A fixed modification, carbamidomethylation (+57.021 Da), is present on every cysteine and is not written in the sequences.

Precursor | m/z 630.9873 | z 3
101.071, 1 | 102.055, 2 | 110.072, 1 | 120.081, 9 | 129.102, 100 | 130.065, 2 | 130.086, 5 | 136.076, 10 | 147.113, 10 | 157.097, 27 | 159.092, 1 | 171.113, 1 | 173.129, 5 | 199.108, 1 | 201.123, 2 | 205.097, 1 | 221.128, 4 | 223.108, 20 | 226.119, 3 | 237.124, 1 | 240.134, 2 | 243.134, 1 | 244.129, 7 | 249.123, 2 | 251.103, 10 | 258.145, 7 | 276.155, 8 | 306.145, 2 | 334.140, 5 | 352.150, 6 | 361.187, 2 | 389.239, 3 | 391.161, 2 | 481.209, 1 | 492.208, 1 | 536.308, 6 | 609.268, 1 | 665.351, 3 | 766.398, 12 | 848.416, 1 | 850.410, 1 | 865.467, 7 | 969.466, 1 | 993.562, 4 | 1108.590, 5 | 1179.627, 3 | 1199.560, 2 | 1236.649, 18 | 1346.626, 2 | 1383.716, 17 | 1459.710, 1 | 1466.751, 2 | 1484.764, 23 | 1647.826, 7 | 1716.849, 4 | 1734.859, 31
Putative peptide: GVSYTFGADKVTEFLEK [almost certain]
PTMs: none | Error: -0.5 ppm | Explained intensity: 94% | Backbone bonds with an ion: 15 of 16 | Observed mass: 1889.940 Da
Labelled peaks: immonium E = 102.055, immonium F = 120.081, a2 = 129.102, y1-NH3 = 130.086, immonium Y = 136.076, y1 = 147.113, b2 = 157.097, internal VT-CO = 173.129, internal VT = 201.123, internal FG = 205.097, internal TF-CO = 221.128, internal SY-CO = 223.108, b3-H2O = 226.119, internal LE = 243.134, b3 = 244.129, internal TF = 249.123, internal SY = 251.103, y2-H2O = 258.145, y2 = 276.155, internal TFG = 306.145, internal SYT-H2O = 334.140, internal SYT = 352.150, y3 = 389.239, internal FGAD = 391.161, y4 = 536.308, y5 = 665.351, y6 = 766.398, y7 = 865.467, y8 = 993.562, y9 = 1108.590, y10 = 1179.627, y11 = 1236.649, y12 = 1383.716, y13-H2O = 1466.751, y13 = 1484.764, y14 = 1647.826, y15-H2O = 1716.849, y15 = 1734.859

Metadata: The sample comes from Nicotiana benthamiana. Recorded for this sample: material: leaf; extract: streptavidin-enriched biotinylated proteins; treatment: biotin labelling; method: Q Exactive HF, top7; pooled peak list. Enzyme used for proteolysis: trypsin. The software merged each recognised isotope cluster into one peak at charge 1.